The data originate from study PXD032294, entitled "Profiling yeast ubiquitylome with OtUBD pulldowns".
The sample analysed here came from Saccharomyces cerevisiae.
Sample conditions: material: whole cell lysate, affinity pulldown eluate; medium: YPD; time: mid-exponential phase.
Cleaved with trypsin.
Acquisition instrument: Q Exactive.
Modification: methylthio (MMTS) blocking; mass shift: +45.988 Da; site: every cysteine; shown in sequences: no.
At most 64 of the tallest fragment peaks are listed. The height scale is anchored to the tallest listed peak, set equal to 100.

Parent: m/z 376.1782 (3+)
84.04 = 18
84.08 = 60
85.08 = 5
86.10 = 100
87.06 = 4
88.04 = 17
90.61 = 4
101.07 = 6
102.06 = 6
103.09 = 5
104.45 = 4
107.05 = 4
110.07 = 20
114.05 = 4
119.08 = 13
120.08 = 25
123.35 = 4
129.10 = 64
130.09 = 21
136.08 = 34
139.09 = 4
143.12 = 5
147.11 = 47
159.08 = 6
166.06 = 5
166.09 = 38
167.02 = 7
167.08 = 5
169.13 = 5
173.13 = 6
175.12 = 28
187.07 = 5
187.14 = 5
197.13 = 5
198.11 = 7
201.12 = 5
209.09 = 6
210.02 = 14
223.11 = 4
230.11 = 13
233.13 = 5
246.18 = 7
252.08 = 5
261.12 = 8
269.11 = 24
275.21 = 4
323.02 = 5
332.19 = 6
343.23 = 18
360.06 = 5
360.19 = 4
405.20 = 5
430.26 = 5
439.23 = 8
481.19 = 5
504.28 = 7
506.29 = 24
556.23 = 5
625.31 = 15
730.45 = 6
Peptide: MHPDTDSPVK
Probability: 99%
Modifications: none
Mass error: +0.3 ppm
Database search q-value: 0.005
Precursor neutral mass: 1125.513 Da
Order not fixed by the main ion series: M1-H2, P3-D4, T5-D6
Fragment assignments:
84.08	immonium K-17
88.04	immonium D
110.07	immonium H
129.10	y1-18
130.09	y1-17
147.11	y1
246.18	y2
269.11	b2
343.23	y3
430.26	y4
481.19	b4